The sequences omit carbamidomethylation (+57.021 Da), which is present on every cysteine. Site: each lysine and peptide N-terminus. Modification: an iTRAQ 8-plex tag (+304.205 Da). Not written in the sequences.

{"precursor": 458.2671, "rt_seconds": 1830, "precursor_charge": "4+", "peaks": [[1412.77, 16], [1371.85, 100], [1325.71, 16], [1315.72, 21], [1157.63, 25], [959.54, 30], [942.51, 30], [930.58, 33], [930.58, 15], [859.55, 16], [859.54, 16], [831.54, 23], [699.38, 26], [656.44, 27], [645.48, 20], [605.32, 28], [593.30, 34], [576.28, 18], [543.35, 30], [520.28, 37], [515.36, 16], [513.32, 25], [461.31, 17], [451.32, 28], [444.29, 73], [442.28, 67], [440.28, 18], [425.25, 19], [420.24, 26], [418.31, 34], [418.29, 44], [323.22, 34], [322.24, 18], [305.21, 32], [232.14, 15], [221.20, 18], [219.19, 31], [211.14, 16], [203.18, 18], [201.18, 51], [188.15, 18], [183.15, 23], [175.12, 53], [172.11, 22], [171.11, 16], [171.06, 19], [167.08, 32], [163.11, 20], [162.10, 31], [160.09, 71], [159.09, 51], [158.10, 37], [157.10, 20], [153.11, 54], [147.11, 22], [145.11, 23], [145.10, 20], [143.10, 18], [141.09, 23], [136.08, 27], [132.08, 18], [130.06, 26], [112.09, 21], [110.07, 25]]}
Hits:
#1 LPSAPTPLRPSFSR [very likely, 90%]
Modified residues: only the fixed ones | Molecular formula: C76[13C]7H136N23[15N]O22 | Calculated mass: 1829.0466 Da | Precursor error: -4.0 ppm | Bond coverage: 6 of 13 | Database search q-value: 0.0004 | Source protein: Caskin-2 (Caskin2, Q8VHK1) | Neutral mass: 1829.039 Da | Order not shown by the fragments: S3-A4, P5-T6, P7-R9, P10-S13
Annotation: 175.12 y1 | 418.29 b1 | 593.30 y5 | 942.51 y8-NH3 | 959.54 y8 | 1157.63 y10 | 112.09 Imm-R-NH3 | 1315.72 y12 | 576.28 y5-NH3 | 1412.77 y13

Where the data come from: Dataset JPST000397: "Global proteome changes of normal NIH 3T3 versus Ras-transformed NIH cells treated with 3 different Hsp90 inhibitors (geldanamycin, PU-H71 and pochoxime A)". The specimen is from Mus musculus. Sample conditions: material: cultured fibroblast cells; time: 24 h treatment; medium: DMEM with 10% fetal bovine serum; mixed in run: normal NIH-3T3 and Ras-transformed NIH-3T3 cells treated with vehicle (DMSO), geldanamycin, PU-H71 or pochoxime A. The digest was prepared with trypsin. Note that the instrument was TripleTOF 5600.